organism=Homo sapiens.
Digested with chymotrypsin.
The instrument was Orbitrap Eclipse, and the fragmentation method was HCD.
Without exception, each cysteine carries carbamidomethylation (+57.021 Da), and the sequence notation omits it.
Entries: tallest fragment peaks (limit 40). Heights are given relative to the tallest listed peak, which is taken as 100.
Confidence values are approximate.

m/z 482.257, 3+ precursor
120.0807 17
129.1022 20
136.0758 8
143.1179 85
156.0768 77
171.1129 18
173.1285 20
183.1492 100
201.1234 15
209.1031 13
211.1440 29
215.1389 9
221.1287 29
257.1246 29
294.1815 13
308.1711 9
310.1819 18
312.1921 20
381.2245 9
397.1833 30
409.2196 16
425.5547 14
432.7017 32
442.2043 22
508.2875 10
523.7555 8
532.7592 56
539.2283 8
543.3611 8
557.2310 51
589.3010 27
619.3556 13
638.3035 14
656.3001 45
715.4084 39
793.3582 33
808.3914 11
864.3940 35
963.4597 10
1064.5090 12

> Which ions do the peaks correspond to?
143.1179 a(2); 156.0768 y(1); 171.1129 b(2); 173.1285 TV-CO internal; 183.1492 LP-CO internal; 201.1234 TV internal; 209.1031 AH internal; 211.1440 LP internal; 215.1389 IT internal; 257.1246 y(2); 294.1815 PIT-H2O internal; 308.1711 VAH internal; 312.1921 PIT internal; 397.1833 y(7)(2+); 409.2196 TVAH internal; 425.5547 y(12)(3+); 432.7017 y(8)(2+); 442.2043 y(4); 523.7555 y(10)-H2O(2+); 532.7592 y(10)(2+); 557.2310 y(5); 589.3010 y(11)(2+); 619.3556 PITVAH internal; 656.3001 y(6); 793.3582 y(7); 864.3940 y(8); 963.4597 y(9); 1064.5090 y(10)

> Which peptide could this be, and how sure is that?
GLPITVAHVDGQTH (very high)